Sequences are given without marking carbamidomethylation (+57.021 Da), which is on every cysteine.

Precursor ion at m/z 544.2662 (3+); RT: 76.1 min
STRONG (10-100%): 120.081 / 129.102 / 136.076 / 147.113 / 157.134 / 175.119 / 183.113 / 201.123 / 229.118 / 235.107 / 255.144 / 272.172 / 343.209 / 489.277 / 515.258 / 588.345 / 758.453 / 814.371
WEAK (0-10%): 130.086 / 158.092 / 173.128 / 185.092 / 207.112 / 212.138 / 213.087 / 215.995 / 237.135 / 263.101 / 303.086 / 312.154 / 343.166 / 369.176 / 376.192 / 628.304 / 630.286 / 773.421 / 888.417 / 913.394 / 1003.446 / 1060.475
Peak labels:
y1: 175.119
y2: 272.172
y3: 343.209
y5: 515.258
y6: 630.286
y8: 814.371
y12++: 628.304
b2: 229.118
b3: 376.192
y1-NH3: 158.092
y2-NH3: 255.144
a2: 201.123
internal-PS: 185.092
internal-FS-CO: 207.112
internal-FS: 235.107
internal-DF: 263.101
F immonium: 120.081
Peptide: LDFSTPRPSN[+0.9840]GDAPR
Confidence in the match: confident, 99%
Elemental formula: C69H107N21O25 | Precursor error: +1.3 ppm | From protein: RRM domain-containing protein (KXV57_002682, A0A9P8NPC4) | Position in protein: 481-495 | Species: Aspergillus fumigatus | Precursor neutral mass: 1629.777 Da | Stretches of unproven order: L1-D2, S4-R7, P8-S9, G11-D12

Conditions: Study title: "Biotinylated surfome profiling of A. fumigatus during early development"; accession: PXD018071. Biological source: Aspergillus fumigatus CEA10. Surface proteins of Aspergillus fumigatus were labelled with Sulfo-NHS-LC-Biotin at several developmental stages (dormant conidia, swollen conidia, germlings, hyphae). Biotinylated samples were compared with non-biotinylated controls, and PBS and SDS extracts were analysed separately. The sample: strain: CEA10; extract: SDS buffer extract. For digestion, trypsin was used. For these measurements the instrument was Q Exactive HF.